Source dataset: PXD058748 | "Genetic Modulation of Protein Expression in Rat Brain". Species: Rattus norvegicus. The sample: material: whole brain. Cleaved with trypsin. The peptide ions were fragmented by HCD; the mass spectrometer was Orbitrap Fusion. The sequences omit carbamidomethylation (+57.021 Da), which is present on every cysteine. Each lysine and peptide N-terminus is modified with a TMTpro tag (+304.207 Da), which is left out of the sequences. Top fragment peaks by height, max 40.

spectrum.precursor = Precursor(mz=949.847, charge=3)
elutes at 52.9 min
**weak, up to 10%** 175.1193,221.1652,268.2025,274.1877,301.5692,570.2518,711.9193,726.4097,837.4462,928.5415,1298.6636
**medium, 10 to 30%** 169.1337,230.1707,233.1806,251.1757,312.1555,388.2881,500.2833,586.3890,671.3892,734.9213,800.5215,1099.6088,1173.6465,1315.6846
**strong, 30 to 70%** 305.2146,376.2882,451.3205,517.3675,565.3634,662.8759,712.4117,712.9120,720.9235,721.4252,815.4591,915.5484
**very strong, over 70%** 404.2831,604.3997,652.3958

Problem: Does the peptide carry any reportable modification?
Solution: Yes, it has oxidation on M10.

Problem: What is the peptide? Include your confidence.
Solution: VLSPVDSGNM(ox)LVSEGNLYSNK
ID confidence: 90%

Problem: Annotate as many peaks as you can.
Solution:
y1	451.3205
y2	565.3634
y3	652.3958
y4	815.4591
y5	928.5415
y7	1099.6088
y9	1315.6846
b1	404.2831
b2	517.3675
b3	604.3997
b5	800.5215
b6	915.5484
b9	1173.6465
y9-NH3	1298.6636
b3-H2O	586.3890
a1	376.2882
PVD internal	312.1555
PVDSGN internal	570.2518
tag ion	305.2146

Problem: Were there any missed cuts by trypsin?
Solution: No missed sites.

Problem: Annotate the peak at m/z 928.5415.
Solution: The peak at m/z 928.5415 is assigned to y5, which represents the last 5 residues (LYSNK), charge 1+.